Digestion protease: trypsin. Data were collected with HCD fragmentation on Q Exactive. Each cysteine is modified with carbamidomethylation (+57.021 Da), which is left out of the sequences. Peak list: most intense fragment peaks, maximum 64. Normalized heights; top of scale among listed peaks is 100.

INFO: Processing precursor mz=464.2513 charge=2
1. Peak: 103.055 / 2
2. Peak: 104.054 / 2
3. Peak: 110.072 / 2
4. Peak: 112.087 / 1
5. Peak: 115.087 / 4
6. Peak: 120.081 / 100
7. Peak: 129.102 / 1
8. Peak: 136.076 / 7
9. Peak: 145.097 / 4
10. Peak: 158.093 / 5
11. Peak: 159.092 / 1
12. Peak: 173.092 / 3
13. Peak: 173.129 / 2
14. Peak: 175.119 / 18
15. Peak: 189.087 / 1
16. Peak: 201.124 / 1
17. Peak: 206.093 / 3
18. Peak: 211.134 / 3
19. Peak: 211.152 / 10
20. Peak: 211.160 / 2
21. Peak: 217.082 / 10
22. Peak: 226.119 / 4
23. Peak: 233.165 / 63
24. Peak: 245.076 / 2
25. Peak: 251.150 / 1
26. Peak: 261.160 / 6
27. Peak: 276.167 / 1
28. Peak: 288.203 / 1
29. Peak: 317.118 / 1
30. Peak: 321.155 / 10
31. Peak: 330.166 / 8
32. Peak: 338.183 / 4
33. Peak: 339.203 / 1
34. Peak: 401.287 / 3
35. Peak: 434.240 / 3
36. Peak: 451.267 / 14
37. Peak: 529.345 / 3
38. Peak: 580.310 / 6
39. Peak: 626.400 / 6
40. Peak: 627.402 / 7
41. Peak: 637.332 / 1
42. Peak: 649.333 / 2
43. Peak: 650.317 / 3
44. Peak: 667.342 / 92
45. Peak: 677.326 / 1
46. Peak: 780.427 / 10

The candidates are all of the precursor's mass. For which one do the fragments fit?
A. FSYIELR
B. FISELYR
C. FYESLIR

Choice B, FISELYR.

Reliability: 0.99
Fragment ions: 120.081 = F immonium, 667.342 = y5, 233.165 = a2, 175.119 = y1, 451.267 = y3, 321.155 = y2-NH3, 780.427 = y6, 217.082 = SE internal, 330.166 = ISE internal, 136.076 = Y immonium, 580.310 = y4, 261.160 = b2, 158.093 = y1-NH3, 338.183 = y2, 434.240 = y3-NH3, 650.317 = y5-NH3, 173.129 = IS-CO internal, 649.333 = y5-H2O, 201.124 = IS internal, 112.087 = R-NH3 immonium, 189.087 = SE-CO internal